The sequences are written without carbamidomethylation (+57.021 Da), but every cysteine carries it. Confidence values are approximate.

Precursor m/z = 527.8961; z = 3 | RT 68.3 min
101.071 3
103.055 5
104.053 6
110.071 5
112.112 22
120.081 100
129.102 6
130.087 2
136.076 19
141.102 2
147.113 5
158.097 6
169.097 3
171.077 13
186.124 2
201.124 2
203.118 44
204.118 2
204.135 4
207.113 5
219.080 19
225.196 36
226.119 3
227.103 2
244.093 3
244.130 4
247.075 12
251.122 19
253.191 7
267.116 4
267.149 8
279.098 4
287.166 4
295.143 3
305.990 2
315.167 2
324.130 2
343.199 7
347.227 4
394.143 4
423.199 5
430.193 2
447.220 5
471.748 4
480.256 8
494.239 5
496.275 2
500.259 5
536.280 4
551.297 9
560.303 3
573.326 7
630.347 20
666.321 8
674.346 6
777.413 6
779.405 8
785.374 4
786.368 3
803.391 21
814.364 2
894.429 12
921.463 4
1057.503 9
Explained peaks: {"imm M": 104.053, "imm H": 110.071, "imm F": 120.081, "y1-18": 129.102, "y1-17": 130.087, "imm Y": 136.076, "y1": 147.113, "MD-28 internal": 219.080, "y2-18": 226.119, "y2-17": 227.103, "y2": 244.130, "MD internal": 247.075, "a2": 251.122, "y5-18^2": 267.149, "YD internal": 279.098, "DAH internal": 324.130, "y3": 343.199, "b3": 394.143, "DAHV internal": 423.199, "y4": 480.256, "y5": 551.297, "y6": 666.321, "y7": 779.405, "y8": 894.429, "y9": 1057.503}
Candidates, best first:
* FMDMYDLDAHVD(-18.01)K - 90%
Calculated monoisotopic mass: 1580.6640 Da
Intensity explained: 50%
Cleavages seen: 10 of 12
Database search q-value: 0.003
From protein: Aminotransferase (CD630_36640, Q181R8)
Protein's organism: Clostridioides difficile
Precursor neutral mass: 1580.666 Da

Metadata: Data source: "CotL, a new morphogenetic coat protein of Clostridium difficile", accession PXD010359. Sample origin: Clostridioides difficile 630. Sample conditions: strain: 630; material: spores; extract: total spore proteins, urea 8 M. The protease here was trypsin. The instrument was Q Exactive HF, and the fragmentation method was HCD.